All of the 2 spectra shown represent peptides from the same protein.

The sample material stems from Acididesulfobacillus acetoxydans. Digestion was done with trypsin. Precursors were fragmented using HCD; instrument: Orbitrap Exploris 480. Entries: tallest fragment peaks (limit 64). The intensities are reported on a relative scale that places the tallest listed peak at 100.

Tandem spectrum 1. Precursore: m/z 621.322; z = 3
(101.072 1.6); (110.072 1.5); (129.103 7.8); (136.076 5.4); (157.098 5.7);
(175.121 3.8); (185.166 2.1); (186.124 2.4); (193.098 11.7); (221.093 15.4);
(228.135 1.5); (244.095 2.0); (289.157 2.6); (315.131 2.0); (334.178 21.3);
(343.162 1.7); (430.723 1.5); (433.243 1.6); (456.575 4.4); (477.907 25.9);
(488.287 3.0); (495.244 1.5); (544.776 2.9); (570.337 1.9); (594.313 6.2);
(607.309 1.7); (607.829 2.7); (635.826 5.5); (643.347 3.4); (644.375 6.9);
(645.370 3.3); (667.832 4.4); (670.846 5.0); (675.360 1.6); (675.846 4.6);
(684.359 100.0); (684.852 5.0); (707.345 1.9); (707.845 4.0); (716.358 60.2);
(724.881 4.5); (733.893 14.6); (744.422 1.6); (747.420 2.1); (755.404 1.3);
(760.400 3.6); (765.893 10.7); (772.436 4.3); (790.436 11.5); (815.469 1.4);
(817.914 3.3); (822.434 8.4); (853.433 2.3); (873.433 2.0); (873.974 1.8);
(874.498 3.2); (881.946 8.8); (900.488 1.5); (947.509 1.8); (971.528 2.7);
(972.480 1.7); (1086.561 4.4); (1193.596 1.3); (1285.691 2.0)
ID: VGADAYAKDAQQGVELAR
Conf.: 0.99
Labelled peaks:
m/z 175.121: y1
m/z 488.287: y4
m/z 644.375: y6
m/z 772.436: y7
m/z 900.488: y8
m/z 971.528: y9
m/z 1086.561: y10
m/z 607.829: y11(2+)
m/z 1285.691: y12
m/z 643.347: y12(2+)
m/z 724.881: y13(2+)
m/z 760.400: y14(2+)
m/z 817.914: y15(2+)
m/z 853.433: y16(2+)
m/z 881.946: y17(2+)
m/z 157.098: b2
m/z 228.135: b3
m/z 343.162: b4
m/z 755.404: y7-NH3
m/z 873.433: y17-NH3(2+)
m/z 129.103: a2
m/z 244.095: internal GAD
m/z 315.131: internal DAQ
m/z 101.072: imm(Q)
m/z 136.076: imm(Y)

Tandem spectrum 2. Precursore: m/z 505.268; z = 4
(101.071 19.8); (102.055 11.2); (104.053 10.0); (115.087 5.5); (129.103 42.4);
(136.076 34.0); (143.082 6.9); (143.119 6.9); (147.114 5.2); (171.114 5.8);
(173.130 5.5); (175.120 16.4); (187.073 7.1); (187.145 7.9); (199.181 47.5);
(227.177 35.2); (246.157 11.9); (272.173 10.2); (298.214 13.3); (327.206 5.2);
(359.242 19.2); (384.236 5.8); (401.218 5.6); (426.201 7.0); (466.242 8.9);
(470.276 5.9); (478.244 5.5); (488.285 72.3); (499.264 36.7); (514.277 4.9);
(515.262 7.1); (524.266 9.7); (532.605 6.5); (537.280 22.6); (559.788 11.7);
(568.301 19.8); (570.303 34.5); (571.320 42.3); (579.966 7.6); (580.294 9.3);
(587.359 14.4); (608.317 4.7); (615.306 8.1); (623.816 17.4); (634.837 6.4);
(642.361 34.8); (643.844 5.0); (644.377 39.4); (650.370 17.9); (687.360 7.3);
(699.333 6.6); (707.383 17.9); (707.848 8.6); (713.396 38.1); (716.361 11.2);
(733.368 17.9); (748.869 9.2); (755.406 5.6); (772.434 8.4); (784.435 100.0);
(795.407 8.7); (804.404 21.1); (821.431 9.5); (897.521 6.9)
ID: RVGADAYAKDAQQGVELAR
Conf.: 0.99
Labelled peaks:
m/z 175.120: y1
m/z 246.157: y2
m/z 359.242: y3
m/z 488.285: y4
m/z 587.359: y5
m/z 644.377: y6
m/z 772.434: y7
m/z 466.242: y18(4+)
m/z 384.236: b4
m/z 499.264: b5
m/z 570.303: b6
m/z 733.368: b7
m/z 804.404: b8
m/z 524.266: b10(2+)
m/z 559.788: b11(2+)
m/z 623.816: b12(2+)
m/z 716.361: b14(2+)
m/z 470.276: y4-H2O
m/z 755.406: y7-NH3
m/z 634.837: y12-NH3(2+)
m/z 515.262: b10-H2O(2+)
m/z 615.306: b12-NH3(2+)
m/z 707.848: b14-NH3(2+)
m/z 101.071: imm(Q)
m/z 102.055: imm(E)
m/z 136.076: imm(Y)
Looks chimeric with: LLAAAGIEPR [z=2] - b2 227.177, y2 272.173, b3 298.214, y3 401.218, y5 571.320, y6 642.361, y7 713.396, y8 784.435, y9 897.521

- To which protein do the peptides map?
  Cobalamin (Vitamin B12)-binding domain protein (DEACI_1424, A0A8S0WX69).

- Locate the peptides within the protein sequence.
  RVGADAYAKDAQQGVELAR (187-205), VGADAYAKDAQQGVELAR (188-205).

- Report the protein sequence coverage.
  The sequence coverage is 19 of 211 residues, equal to 9%.